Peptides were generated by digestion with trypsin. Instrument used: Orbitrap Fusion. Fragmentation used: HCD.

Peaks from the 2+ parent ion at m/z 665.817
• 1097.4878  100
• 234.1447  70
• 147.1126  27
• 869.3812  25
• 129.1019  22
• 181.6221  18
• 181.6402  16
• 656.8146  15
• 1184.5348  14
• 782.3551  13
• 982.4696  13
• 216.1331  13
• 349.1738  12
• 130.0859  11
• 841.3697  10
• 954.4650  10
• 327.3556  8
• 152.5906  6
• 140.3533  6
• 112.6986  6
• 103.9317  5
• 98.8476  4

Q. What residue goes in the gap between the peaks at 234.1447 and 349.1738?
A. A residue mass of 115.0269, that of aspartate (D), matches the observed gap of 115.0291.

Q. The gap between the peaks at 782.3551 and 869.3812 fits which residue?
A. Peak-to-peak difference 87.0261; matches serine (S), residue mass 87.0320.

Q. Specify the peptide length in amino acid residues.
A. The peptide has 11 residues.

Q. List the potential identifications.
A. YARDEFSLDSK
Probability: 0.99

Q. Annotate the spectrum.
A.
147.1126	y1
234.1447	y2
349.1738	y3
782.3551	b6
869.3812	b7
982.4696	b8
1097.4878	b9
1184.5348	b10
129.1019	y1-H2O
130.0859	y1-NH3
216.1331	y2-H2O
656.8146	p-H2O++

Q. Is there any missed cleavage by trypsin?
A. The missed-cleavage count is 1, with no cut after R3.

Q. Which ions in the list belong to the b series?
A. b6, b7, b8, b9 and b10.

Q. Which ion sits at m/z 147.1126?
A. The peak at m/z 147.1126 is the ion y1, which here means the last residue (K), charge 1+.